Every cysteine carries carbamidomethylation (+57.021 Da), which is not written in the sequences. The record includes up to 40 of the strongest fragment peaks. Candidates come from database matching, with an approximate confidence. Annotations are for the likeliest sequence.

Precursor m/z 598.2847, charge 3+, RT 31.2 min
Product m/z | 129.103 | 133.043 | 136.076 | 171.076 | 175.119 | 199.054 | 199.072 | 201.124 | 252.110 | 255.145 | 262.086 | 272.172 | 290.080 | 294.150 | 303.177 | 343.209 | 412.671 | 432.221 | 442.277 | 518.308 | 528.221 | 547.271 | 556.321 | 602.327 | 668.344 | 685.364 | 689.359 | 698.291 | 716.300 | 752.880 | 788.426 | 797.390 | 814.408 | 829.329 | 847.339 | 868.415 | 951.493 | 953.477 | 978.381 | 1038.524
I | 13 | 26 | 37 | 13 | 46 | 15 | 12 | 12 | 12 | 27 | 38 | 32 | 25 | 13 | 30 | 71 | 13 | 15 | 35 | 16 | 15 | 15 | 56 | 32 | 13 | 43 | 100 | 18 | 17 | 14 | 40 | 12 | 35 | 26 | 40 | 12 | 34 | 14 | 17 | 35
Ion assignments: 175.119 is y1, 303.177 is y2, 432.221 is y3, 602.327 is y5, 689.359 is y6, 788.426 is y7, 951.493 is y8, 1038.524 is y9, 290.080 is b2, 412.671 is b7-H2O^2, 133.043 is a1, 262.086 is a2, 252.110 is int(NH), 136.076 is imm(Y)
Peptide call: CETLNHSYVSGLEQR
Match probability: 0.99
PTMs: only the fixed ones
Formula: C74H117N23O27S
Theoretical neutral mass: 1791.8210 Da
Share of listed intensity explained: 44%
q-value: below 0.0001
Observed mass: 1791.832 Da
Another precursor seems to contribute: FGGHETSMMEENVAPR/3 at m/z 597.93, with 272.172 is y2, 343.209 is y3, 442.277 is y4, 528.221 is b5, 556.321 is y5, 685.364 is y6, 716.300 is b7, 814.408 is y7, 847.339 is b8, 978.381 is b9

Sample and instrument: Proteins were digested with trypsin. Frag. method: HCD.